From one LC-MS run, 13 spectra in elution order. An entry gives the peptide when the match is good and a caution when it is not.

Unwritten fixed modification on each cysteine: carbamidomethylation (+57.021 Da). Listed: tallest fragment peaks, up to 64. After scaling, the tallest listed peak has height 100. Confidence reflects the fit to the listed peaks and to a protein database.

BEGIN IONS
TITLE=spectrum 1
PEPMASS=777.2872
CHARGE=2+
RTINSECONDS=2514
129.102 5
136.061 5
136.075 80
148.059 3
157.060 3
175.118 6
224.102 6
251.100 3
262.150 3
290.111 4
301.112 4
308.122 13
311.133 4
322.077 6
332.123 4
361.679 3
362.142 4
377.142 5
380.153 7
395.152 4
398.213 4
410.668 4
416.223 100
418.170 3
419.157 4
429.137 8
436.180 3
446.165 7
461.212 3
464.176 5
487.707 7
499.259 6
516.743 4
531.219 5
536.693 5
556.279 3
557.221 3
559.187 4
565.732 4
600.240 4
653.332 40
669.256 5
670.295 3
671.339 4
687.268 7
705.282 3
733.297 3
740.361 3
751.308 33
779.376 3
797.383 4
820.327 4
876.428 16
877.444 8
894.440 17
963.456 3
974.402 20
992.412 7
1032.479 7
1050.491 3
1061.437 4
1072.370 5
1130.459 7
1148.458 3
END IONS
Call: SGYSSPGS(ph)PGT(ph)PGSR (confidence 0.60) / SGYSS(ph)PGSPGT(ph)PGSR (confidence 0.35)
The fragments leave the site open.
Marked peaks (first sequence):
ion	m/z
y4	416.223
imm Y	136.075
y7-H3PO4	653.332
y7	751.308
y10-H3PO4	974.402
b3	308.122
y10-H3PO4++	487.707
y5-H3PO4	499.259
internal PGS(ph)	322.077
y1	175.118
b5-H2O	464.176
y10	1072.370
y10++	536.693
b4-H2O	377.142
y11-H3PO4++	531.219
y8-H3PO4	820.327
y4-H2O	398.213
b3-H2O	290.111
b4	395.152
y8-H3PO4++	410.668
y11-H3PO4	1061.437
y2	262.150
y6-H3PO4	556.279
y12-H3PO4	1148.458
y7-H2O	733.297
b8-H3PO4	705.282
internal YS	251.100

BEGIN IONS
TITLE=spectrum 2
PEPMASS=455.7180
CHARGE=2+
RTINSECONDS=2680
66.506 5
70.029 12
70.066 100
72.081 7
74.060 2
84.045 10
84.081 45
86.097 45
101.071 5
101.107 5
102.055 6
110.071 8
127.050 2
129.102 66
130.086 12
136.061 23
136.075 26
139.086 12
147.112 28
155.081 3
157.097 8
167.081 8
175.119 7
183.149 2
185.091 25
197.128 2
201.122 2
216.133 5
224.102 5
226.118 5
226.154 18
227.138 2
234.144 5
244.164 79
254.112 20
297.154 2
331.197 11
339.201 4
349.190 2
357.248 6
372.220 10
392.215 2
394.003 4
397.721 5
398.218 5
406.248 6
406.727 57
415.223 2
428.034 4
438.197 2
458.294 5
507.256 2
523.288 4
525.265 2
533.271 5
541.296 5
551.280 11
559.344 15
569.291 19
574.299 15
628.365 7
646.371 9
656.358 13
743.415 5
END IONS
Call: S(ph)PSTTLPK (confidence 0.99)
Marked peaks:
ion	m/z
imm P	70.066
y2	244.164
y1-H2O	129.102
parent-H3PO4++	406.727
imm L/I	86.097
imm K-NH3	84.081
y1	147.112
internal PS	185.091
b3-H3PO4	254.112
b6-H3PO4	569.291
y2-H2O	226.154
y5	559.344
y1-NH3	130.086
y7++	372.220
y6	646.371
b2-H3PO4	167.081
internal PS-CO	157.097
y6-H2O	628.365
y3	357.248
y4	458.294
imm K	101.107
y2-NH3	227.138
imm T	74.060

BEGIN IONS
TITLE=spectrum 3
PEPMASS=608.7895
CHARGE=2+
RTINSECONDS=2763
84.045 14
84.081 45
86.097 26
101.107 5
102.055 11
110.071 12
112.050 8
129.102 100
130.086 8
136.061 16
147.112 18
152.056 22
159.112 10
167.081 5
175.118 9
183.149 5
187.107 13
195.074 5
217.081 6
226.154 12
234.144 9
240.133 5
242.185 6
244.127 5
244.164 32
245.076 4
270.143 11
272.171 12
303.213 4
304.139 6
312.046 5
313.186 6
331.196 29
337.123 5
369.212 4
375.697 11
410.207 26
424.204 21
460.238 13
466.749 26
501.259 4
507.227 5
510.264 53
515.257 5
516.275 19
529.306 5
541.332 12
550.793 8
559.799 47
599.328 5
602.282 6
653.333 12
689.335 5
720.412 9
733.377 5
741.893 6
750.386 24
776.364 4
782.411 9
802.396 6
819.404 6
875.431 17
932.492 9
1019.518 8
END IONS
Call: VSLS(ph)PHSANPK (confidence 0.99)
Marked peaks:
ion	m/z
y1-H2O	129.102
y10-H3PO4++	510.264
parent-H3PO4++	559.799
imm K-NH3	84.081
y2	244.164
imm L/I	86.097
y8-H3PO4++	410.207
y9-H3PO4++	466.749
y7	750.386
y5	516.275
y1	147.112
b9-H3PO4	875.431
b2	187.107
imm H	110.071
y6	653.333
y2-H2O	226.154
y7++	375.697
a2	159.112
y9-H3PO4	932.492
y10-H3PO4	1019.518
y1-NH3	130.086
y8-H3PO4	819.404
imm K	101.107
y9-NH3++	507.227
b4-H3PO4	369.212

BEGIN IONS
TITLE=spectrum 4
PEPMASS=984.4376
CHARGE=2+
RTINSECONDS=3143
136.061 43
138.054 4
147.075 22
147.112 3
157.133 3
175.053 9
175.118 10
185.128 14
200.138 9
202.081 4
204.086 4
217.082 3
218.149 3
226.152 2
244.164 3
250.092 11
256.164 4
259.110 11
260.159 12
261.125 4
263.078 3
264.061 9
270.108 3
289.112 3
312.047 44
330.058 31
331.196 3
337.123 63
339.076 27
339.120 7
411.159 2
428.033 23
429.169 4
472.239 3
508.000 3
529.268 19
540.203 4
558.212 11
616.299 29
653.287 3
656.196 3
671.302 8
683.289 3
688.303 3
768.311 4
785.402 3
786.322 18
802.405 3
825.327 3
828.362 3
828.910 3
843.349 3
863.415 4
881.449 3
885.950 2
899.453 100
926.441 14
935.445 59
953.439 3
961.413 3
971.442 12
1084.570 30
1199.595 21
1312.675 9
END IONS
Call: S(ph)GSSQELDGKPSVSPQER (confidence 0.75) / SGS(ph)SQELDGKPSVSPQER (confidence 0.20)
The fragments leave the site open.
Marked peaks (first sequence):
ion	m/z
y8	899.453
parent-H3PO4++	935.445
y10	1084.570
y5	616.299
y11	1199.595
y4	529.268
b8-H3PO4	786.322
b10-H3PO4	971.442
b6-H3PO4	558.212
y1	175.118
y12	1312.675
b7-H3PO4	671.302
b5-H3PO4	429.169
y16-H2O++	863.415
y8-H2O	881.449
b6	656.196
y14++	785.402
y15++	828.910
y7	802.405
b9-H3PO4	843.349
internal KP	226.152

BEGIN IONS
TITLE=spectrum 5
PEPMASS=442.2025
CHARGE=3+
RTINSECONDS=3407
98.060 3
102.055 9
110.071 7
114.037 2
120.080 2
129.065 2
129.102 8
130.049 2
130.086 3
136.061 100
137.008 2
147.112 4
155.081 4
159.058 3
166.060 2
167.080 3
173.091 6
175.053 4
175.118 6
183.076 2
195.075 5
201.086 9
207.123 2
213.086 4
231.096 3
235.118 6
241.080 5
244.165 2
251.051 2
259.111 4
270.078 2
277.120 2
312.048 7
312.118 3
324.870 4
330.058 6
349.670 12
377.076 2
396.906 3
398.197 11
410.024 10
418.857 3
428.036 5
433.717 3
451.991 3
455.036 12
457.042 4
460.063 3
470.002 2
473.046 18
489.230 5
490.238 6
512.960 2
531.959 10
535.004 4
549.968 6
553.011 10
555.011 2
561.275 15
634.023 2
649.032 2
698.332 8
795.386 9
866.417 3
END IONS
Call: EEAEAPHAWER (confidence 0.99)
Marked peaks:
ion	m/z
y4	561.275
y5++	349.670
y6++	398.197
a1	102.055
y6	795.386
y5	698.332
imm H	110.071
y1	175.118
y3	490.238
b2-H2O	241.080
y8-H2O++	489.230
a2	231.096
b3-H2O	312.118
y7++	433.717
y7	866.417

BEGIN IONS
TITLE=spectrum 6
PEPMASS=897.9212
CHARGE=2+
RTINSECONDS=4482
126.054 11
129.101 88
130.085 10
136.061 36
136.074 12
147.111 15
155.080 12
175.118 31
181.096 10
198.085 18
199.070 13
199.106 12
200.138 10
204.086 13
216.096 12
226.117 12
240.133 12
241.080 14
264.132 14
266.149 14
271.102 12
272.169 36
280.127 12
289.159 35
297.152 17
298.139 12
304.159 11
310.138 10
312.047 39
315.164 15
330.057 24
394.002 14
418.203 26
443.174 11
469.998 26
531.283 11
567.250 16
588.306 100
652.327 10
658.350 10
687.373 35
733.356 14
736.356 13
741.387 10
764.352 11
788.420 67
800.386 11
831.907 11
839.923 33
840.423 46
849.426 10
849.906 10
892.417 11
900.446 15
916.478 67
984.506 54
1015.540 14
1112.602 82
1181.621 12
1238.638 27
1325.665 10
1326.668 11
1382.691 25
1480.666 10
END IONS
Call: QSVGSGS(ph)PVQTVGLENR (confidence 0.98)
Marked peaks:
ion	m/z
y5	588.306
y10	1112.602
y8	916.478
y7	788.420
y6	687.373
y2	289.159
y1	175.118
y12-H3PO4	1238.638
y3	418.203
y14-H3PO4	1382.691
b2-H2O	198.085
b3-H2O	297.152
b3	315.164
y9	1015.540
b2-NH3	199.070
b2	216.096
y11-H3PO4	1181.621
b3-NH3	298.139
y13-H3PO4 isotope	1326.668
y4	531.283
y14	1480.666
y13-H3PO4	1325.665
y15-H3PO4++	741.387

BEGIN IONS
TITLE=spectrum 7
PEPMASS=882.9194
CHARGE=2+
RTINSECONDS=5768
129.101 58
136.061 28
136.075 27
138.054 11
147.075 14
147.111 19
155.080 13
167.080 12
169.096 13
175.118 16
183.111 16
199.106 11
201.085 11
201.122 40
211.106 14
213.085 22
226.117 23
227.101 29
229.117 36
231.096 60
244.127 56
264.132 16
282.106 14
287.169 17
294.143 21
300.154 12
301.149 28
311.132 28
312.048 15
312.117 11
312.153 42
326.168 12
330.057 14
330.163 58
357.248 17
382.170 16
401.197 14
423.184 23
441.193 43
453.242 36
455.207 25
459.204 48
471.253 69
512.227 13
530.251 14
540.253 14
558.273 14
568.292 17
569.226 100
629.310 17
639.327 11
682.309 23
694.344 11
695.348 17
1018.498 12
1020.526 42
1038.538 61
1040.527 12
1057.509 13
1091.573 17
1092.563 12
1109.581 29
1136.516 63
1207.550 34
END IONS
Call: EVTEVAPEVEIPSS(ph)AK (confidence 0.80) / EVTEVAPEVEIPS(ph)SAK (confidence 0.15)
The fragments leave the site open.
Marked peaks (first sequence):
ion	m/z
y5	569.226
y5-H3PO4	471.253
y10	1136.516
y10-H3PO4	1038.538
internal TE	231.096
y1-H2O	129.101
b3	330.163
b4	459.204
b4-H2O	441.193
b3-H2O	312.153
a2	201.122
b2	229.117
y11	1207.550
internal PE	227.101
y11-H3PO4	1109.581
internal PEVE	455.207
y6	682.309
internal TE-H2O	213.085
y1	147.111
y3-H3PO4	287.169
internal PEVEI	568.292
b6	629.310
b5	558.273
b2-H2O	211.106
internal TEVA	401.197
internal AP	169.096
internal EVA	300.154
internal PEV	326.168
internal PE-CO	199.106

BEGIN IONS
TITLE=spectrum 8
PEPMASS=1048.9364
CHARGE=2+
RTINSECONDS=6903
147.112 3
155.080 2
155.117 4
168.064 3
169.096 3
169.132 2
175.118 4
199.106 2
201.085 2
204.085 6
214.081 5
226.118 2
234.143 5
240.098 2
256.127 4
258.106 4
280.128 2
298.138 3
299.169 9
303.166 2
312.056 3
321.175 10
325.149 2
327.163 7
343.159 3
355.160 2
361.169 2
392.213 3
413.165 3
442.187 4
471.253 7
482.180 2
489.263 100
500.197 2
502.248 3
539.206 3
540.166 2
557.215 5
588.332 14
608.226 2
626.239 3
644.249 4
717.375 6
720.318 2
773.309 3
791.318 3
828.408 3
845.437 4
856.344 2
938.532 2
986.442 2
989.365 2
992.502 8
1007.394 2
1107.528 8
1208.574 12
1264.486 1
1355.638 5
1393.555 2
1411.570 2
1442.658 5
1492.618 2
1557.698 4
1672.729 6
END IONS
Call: SGS(ph)IDDSFTDFQEVPASSK (confidence 0.75) / S(ph)GSIDDSFTDFQEVPASSK (confidence 0.20)
The fragments leave the site open.
Marked peaks (first sequence):
ion	m/z
y5	489.263
y6	588.332
y11	1208.574
y3	321.175
y10	1107.528
y9	992.502
b4-H3PO4	327.163
y5-H2O	471.253
y7	717.375
y15	1672.729
b3-H3PO4	214.081
y13	1442.658
y12	1355.638
b6-H3PO4	557.215
y2	234.143
y14	1557.698
b5-H3PO4	442.187
y8	845.437
internal QE	258.106
internal PAS	256.127
b7-H3PO4	644.249
y4	392.213
internal PASS	343.159
b8-H3PO4	791.318
b3	312.056
y1	147.112
internal PA	169.096
y8-NH3	828.408
b10-H3PO4	1007.394
b13-H3PO4	1411.570
b5	540.166
y3-H2O	303.166
internal QE-H2O	240.098

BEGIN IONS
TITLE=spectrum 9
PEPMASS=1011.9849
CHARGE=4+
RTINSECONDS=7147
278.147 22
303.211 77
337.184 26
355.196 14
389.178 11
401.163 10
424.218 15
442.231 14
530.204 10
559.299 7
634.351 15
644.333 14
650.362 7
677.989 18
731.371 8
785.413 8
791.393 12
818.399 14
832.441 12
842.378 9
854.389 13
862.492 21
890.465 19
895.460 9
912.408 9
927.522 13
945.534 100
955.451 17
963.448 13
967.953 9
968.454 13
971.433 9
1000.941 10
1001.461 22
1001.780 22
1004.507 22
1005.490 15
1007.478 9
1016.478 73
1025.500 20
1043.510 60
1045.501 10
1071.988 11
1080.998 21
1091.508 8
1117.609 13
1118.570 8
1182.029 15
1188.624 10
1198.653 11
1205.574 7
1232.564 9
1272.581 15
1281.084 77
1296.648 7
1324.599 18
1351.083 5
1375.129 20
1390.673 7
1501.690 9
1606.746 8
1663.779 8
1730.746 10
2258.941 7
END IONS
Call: T(ph)PPKDLPTIPGVTSPTSDEPPMQASQSHLHSSPEDKR (confidence 0.90)
Marked peaks:
ion	m/z
b9-H3PO4	945.534
y23++	1281.084
y2	303.211
y18++	1016.478
b9	1043.510
b3-H3PO4	278.147
y28+++	1001.461
y19++	1080.998
y25++	1375.129
b9-H2O	1025.500
y24++	1324.599
y18+++	677.989
y8	955.451
y21++	1182.029
b6-H3PO4	634.351
y23-NH3++	1272.581
internal PGVT	355.196
y7	818.399
y5	644.333
y23+++	854.389
y17++ isotope	968.454
b8-H3PO4	832.441
b15++	791.393
y19-H2O++	1071.988
internal PTSDE	530.204
internal PTSD	401.163
y22++	1232.564
b19++	1007.478
b8-H2O	912.408
y17++	967.953
y28++	1501.690
y6	731.371
b12	1296.648
b13-H3PO4++	650.362

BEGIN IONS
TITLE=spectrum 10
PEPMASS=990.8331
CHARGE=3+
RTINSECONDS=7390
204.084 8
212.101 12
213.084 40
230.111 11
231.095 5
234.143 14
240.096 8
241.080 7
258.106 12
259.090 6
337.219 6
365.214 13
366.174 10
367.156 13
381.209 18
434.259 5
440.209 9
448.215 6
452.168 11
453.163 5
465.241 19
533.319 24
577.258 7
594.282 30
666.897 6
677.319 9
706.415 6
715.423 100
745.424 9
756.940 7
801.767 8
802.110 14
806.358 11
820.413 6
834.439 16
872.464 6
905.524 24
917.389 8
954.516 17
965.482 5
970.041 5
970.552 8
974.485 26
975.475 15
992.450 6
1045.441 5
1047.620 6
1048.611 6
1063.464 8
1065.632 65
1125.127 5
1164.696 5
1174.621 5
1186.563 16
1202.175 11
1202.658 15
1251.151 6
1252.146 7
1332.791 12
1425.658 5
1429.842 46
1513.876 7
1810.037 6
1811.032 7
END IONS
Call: QEPDPGPNVEPSIT(ph)PPAVPPRAPISLSK (confidence 0.95)
Marked peaks:
ion	m/z
y7	715.423
y10	1065.632
y14	1429.842
internal PD	213.084
internal PGPNVE	594.282
y10++	533.319
y18-H3PO4++	905.524
internal PGPNV	465.241
y18++	954.516
y2	234.143
internal PDPG	367.156
internal PPAV	365.214
b2	258.106
y13	1332.791
internal PN	212.101
y24-H3PO4++	1202.175
a2	230.111
b4-H2O	452.168
internal PGPN	366.174
internal PNVE	440.209
b10	1063.464
b2-H2O	240.096
b9-NH3	917.389
y15-H3PO4++	756.940
y18-H3PO4 isotope	1811.032
b2-NH3	241.080
y13++	666.897
y10-NH3	1048.611
y10-H2O	1047.620
y24++	1251.151
y18-H3PO4	1810.037
y14-H2O++	706.415
y11	1164.696
y19-H3PO4++	970.041
y4	434.259
b10-H2O	1045.441
b4-NH3	453.163
y22-H3PO4++	1125.127

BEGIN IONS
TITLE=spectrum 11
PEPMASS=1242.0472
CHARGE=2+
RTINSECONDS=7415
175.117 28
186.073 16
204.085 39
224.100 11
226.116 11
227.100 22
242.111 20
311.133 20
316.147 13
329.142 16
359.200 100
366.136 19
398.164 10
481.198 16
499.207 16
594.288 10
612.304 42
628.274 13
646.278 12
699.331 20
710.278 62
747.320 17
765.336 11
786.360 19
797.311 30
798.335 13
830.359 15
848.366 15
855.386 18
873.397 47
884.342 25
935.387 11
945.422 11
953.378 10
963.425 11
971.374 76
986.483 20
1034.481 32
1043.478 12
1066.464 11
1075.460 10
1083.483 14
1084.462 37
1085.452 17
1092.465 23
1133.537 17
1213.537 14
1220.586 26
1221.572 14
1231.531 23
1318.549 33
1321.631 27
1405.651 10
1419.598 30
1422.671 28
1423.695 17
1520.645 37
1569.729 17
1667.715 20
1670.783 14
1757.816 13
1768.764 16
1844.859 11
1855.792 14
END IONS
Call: ADLPGSSSTFTTSFISSSPSS(ph)PSR (confidence 0.90) / ADLPGSSSTFTTSFISSSPS(ph)SPSR (confidence 0.05)
The fragments leave the site open.
Marked peaks (first sequence):
ion	m/z
y3	359.200
y9	971.374
y6	710.278
y9-H3PO4	873.397
y6-H3PO4	612.304
y14	1520.645
y10	1084.462
y12	1318.549
y13	1419.598
y7	797.311
y14-H3PO4	1422.671
y1	175.117
y13-H3PO4	1321.631
y12-H3PO4	1220.586
y8	884.342
y11	1231.531
y21++	1092.465
y7-H3PO4	699.331
y15	1667.715
internal PGS	242.111
y10-H3PO4	986.483
y8-H3PO4	786.360
y11-H3PO4	1133.537
y15-H3PO4	1569.729
internal PGSS	329.142
y16	1768.764
y16-H3PO4	1670.783
y17	1855.792
y17-H3PO4	1757.816
y21-H3PO4++	1043.478
y18-H3PO4	1844.859
b10	963.425
internal PGS-H2O	224.100
b10-H2O	945.422

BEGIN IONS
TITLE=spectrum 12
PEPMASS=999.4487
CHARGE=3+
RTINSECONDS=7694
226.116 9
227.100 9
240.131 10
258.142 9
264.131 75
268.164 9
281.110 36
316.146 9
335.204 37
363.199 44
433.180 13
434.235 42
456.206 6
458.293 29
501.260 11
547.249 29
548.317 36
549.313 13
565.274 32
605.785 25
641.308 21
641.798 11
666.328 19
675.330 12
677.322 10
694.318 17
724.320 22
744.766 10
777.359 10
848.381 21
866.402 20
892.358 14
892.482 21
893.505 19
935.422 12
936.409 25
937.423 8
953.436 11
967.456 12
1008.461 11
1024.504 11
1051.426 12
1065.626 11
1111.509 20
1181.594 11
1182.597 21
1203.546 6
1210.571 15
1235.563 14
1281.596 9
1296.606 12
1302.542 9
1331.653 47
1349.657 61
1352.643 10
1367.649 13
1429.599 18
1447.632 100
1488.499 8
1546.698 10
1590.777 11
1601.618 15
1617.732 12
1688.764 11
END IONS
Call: S(ph)PPVAMETASTGVAAVPDALDHSSS(ph)PTLK (confidence 0.65) / S(ph)PPVAMETASTGVAAVPDALDHSS(ph)SPTLK (confidence 0.20) / S(ph)PPVAMETASTGVAAVPDALDHS(ph)SSPTLK (confidence 0.10)
The fragments leave the site open.
Marked peaks (first sequence):
ion	m/z
y13	1447.632
b3-H3PO4	264.131
y13-H3PO4	1349.657
b4-H3PO4	363.199
b5-H3PO4	434.235
b6-H3PO4	565.274
y4	458.293
y8	936.409
y13++	724.320
b9-H3PO4	866.402
b7-H3PO4	694.318
b13-H3PO4	1210.571
y11	1235.563
y13-H3PO4++	675.330
y15	1617.732
y20-NH3++	1008.461
y16	1688.764
b10-H3PO4	953.436
internal TGV-H2O	240.131
b15-H3PO4	1352.643
y14	1546.698
internal TGV	258.142
b14-H3PO4	1281.596
internal PVA	268.164

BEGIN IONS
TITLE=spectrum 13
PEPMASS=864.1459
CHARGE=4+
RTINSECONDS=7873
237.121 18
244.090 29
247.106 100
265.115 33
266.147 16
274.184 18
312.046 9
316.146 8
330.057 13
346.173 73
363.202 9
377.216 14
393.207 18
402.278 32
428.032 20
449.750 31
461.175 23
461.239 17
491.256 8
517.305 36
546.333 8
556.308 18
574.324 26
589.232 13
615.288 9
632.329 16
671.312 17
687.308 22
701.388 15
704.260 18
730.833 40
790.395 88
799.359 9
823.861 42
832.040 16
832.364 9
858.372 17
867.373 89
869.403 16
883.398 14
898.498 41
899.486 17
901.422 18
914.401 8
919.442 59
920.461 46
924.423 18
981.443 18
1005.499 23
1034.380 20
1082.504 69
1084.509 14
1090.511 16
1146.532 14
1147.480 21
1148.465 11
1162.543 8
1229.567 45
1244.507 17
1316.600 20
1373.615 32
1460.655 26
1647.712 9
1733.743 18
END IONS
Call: YTVPLPS(ph)PVQDSENLSGESGSFYEGTDDKVR (confidence 0.75) / YTVPLPSPVQDS(ph)ENLSGESGSFYEGTDDKVR (confidence 0.10)
The fragments leave the site open.
Marked peaks (first sequence):
ion	m/z
b2-H2O	247.106
y16++	867.373
y7	790.395
b3-H2O	346.173
y9	1082.504
y8	919.442
y10	1229.567
y15++	823.861
y13++	730.833
y4	517.305
b2	265.115
y12	1373.615
y3	402.278
internal QD	244.090
b5	574.324
y13	1460.655
internal PS(ph)PV	461.175
y12++	687.308
y11	1316.600
internal PS(ph)PVQD	704.260
y8-H2O	901.422
b5-H2O	556.308
y16	1733.743
a2	237.121
y2	274.184
y16-H2O++	858.372
internal PLPS(ph)PV	671.312
b4	461.239
y5	632.329
internal PS(ph)PVQ	589.232
y10++	615.288
b10	1162.543

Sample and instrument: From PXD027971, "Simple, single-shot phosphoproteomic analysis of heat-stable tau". The study's record names Macaca mulatta and Rattus norvegicus. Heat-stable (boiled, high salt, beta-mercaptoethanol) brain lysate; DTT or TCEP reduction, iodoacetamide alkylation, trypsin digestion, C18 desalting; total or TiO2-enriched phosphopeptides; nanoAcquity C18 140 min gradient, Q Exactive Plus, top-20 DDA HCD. The proteins had been digested by trypsin.